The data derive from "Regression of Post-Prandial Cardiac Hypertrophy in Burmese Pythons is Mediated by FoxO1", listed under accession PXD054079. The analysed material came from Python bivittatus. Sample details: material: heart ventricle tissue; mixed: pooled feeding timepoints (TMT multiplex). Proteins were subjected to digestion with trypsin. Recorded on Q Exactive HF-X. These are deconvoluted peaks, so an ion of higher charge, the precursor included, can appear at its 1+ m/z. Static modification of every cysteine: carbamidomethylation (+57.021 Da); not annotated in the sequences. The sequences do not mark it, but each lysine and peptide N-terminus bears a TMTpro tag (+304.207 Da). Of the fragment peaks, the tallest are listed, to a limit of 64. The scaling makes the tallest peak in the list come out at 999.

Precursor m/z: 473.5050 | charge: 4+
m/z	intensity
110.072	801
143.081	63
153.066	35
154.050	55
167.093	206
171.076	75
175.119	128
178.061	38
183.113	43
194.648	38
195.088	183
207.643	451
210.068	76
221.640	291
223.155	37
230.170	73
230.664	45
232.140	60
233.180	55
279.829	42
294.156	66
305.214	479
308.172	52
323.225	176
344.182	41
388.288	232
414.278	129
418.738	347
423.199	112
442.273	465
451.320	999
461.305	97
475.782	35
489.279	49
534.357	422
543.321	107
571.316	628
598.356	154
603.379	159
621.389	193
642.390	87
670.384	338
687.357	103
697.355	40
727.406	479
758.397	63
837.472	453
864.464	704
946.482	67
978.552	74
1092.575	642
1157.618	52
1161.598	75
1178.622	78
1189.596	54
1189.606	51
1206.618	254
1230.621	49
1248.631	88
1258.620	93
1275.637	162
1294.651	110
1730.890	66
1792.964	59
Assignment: HEVGHIDNSM[Oxidation]K
Confidence: confident, 99%
Modifications: oxidation on M10; Explained intensity: 68%; Backbone bonds with an ion: 10 of 10; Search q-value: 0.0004; Protein match: Endoplasmic reticulum-Golgi intermediate compartment protein (ERGIC1, A0A9F2KV70); Protein positions: 96-106; Species: Python bivittatus
Assignments: 110.072: imm. H; 167.093: GH-CO internal; 195.088: GH internal; 221.640: b_1^2+; 294.156: VGH internal; 305.214: intact tag; 308.172: GHI internal; 414.278: a_1; 423.199: EVGH internal; 442.273: b_1; 451.320: y_1; 489.279: b_6^2+; 534.357: y_2-CH4SO; 543.321: a_2; 571.316: b_2; 598.356: y_2; 621.389: y_3-CH4SO; 642.390: a_3; 670.384: b_3; 727.406: b_4; 864.464: b_5; 1092.575: b_7; 1157.618: y_8-CH4SO; 1178.622: a_8; 1189.596: b_8-NH3; 1206.618: b_8; 1275.637: b_9-H2O